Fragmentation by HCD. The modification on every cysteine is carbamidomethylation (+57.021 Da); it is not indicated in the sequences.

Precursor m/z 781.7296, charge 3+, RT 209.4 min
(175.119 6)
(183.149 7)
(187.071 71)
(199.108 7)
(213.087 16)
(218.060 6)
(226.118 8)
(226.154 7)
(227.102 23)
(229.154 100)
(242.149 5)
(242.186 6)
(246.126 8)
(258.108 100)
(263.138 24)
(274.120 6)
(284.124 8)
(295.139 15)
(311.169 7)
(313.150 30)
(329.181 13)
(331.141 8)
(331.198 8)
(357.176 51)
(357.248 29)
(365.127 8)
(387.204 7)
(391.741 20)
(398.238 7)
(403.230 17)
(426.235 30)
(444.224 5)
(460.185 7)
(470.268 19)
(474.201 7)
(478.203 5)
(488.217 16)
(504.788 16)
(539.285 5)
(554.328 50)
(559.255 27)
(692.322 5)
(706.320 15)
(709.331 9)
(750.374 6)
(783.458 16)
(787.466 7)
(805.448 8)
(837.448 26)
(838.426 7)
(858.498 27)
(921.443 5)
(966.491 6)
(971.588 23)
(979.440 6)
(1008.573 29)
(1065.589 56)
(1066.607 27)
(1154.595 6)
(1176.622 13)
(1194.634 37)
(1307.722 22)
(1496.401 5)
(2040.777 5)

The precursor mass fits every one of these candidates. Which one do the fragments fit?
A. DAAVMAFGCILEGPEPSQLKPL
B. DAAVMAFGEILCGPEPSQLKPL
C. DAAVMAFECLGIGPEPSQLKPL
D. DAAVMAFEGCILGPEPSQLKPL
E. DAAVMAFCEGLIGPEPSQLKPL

A
Looking at matched b and y ions, we get 14 for A, 12 for B, 12 for C, 12 for D and 12 for E.

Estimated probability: 99%
Interpreted peaks:
- 187.07: b2
- 199.11: int PE-CO
- 218.06: int GC
- 226.15: int KP
- 227.10: int PE
- 229.15: y2
- 242.15: int QL
- 242.19: int LK
- 246.13: int CI-CO
- 258.11: b3
- 274.12: int CI
- 284.12: int EGP
- 295.14: int PSQ-H2O
- 313.15: int PSQ
- 329.18: a4
- 331.14: int GCI
- 357.18: b4
- 357.25: y3
- 365.13: int FGC
- 387.20: int CIL
- 391.74: y7++
- 426.24: int PSQL
- 444.22: int GCIL
- 488.22: b5
- 504.79: y9++
- 554.33: int PSQLK
- 559.26: b6
- 706.32: b7
- 1008.57: y9
- 1065.59: y10
- 1176.62: y11-H2O
- 1194.63: y11
- 1307.72: y12